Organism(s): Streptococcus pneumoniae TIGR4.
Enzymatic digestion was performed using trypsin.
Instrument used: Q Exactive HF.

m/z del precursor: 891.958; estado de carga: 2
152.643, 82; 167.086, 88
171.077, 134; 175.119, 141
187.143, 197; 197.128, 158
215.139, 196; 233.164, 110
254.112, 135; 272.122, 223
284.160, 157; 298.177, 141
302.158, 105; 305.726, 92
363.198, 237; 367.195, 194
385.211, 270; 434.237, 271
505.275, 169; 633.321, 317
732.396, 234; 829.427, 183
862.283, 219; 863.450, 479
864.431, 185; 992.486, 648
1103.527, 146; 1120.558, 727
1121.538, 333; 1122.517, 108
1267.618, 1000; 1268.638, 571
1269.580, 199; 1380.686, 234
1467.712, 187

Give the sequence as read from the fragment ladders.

Since the precursor at m/z 891.958 has charge 2+, its neutral mass is 1781.901 Da.

y series from the C-terminal end, starting value H2O + H+ (19.018):
y1 175.119: +156.101 = R
y3 363.198: +188.079 = maybe G + M, or S + T; order not shown
y4 434.237: +71.039 = A
y5 505.275: +71.038 = A
y6 633.321: +128.046 = Q
y7 732.396: +99.075 = V
y8 863.450: +131.054 = M
y9 992.486: +129.036 = E
y10 1120.558: +128.072 = Q
y11 1267.618: +147.060 = F
y12 1380.686: +113.068 = L/I
y13 1467.712: +87.026 = S
Intact peptide (MH+) less the final y ion: 315.20 = an unread stretch

So far the sequence reads <315.20>SLFQEMVQAA<188.079>R, with masses in place of the unread parts. Leu and Ile weigh the same, so both are written L.

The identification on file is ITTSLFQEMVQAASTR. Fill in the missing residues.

315.20 = ITT (calculated 315.179)
188.079 = ST (calculated 188.080)
Calculated mass 1781.898 Da; observed 1781.901 Da.

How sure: 99%
Annotation: y1 175.119; a2 187.143; b2-H2O 197.128; b2 215.139; b3-H2O 298.177; y3 363.198; b4-H2O 385.211; y4 434.237; y5 505.275; y6 633.321; y7 732.396; y8 863.450; y9 992.486; y10-NH3 1103.527; y10 1120.558; y11 1267.618; y12 1380.686; y13 1467.712